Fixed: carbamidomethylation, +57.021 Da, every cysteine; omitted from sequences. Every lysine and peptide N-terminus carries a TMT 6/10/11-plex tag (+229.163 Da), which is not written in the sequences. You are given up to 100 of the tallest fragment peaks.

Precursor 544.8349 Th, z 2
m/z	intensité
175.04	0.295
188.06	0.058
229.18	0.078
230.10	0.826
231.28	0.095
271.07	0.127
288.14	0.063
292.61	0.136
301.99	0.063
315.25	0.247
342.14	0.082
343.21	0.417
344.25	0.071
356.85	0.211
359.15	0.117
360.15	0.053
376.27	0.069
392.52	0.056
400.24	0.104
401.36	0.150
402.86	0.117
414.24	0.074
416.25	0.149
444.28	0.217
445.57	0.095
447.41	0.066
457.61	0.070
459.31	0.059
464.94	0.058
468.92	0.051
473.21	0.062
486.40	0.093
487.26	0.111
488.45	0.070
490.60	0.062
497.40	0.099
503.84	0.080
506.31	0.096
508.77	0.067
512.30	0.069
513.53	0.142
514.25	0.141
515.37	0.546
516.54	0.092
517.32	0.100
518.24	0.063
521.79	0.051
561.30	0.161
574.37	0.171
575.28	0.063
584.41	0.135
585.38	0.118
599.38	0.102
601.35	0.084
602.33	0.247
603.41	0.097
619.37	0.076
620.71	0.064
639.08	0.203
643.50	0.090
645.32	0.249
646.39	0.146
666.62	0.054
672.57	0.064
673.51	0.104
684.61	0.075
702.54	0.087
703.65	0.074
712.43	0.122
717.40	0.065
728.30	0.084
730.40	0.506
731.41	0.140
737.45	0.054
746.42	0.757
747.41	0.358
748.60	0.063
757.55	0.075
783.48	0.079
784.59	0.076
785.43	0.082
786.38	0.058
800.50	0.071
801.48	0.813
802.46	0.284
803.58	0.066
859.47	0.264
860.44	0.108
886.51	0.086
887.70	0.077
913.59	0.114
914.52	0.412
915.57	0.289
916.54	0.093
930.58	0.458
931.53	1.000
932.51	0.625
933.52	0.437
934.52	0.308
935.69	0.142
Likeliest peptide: LTASQALR, probability 99%
PTMs: only the fixed ones; Precursor mass error: -0.0 ppm; Explained intensity: 42%; Backbone bonds with an ion: 7 of 7; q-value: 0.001; Source protein: non-specific serine/threonine protein kinase (PECAL_1P00180, A0A8J2S556); Taxon: Pelagomonas calceolata
Annotated peaks: 175.04: y1, 288.14: y2, 359.15: y3, 487.26: y4, 574.37: y5, 645.32: y6, 746.42: y7, 343.21: b1, 444.28: b2, 515.37: b3, 602.33: b4, 730.40: b5, 801.48: b6, 914.52: b7, 497.40: b3-H2O, 584.41: b4-H2O, 712.43: b5-H2O, 783.48: b6-H2O, 315.25: a1, 416.25: a2, 516.54: b3 isotope, 575.28: y5 isotope, 603.41: b4 isotope, 731.41: b5 isotope, 747.41: y7 isotope, 802.46: b6 isotope, 915.57: b7 isotope

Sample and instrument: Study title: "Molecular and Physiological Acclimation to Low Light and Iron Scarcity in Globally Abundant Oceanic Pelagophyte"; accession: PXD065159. The sample was taken from Pelagomonas calceolata. Sample conditions: strain: CCMP1756; material: cells; medium: Aquil synthetic seawater; mixed conditions: iron replete, deplete and resupply at high and low light, day and night, plus pooled reference; fraction: 3. Enzyme: trypsin. Instrument used: LTQ Orbitrap Velos. Fragmentation used: CID. Fragment masses are of low resolution, good to about 0.5 m/z.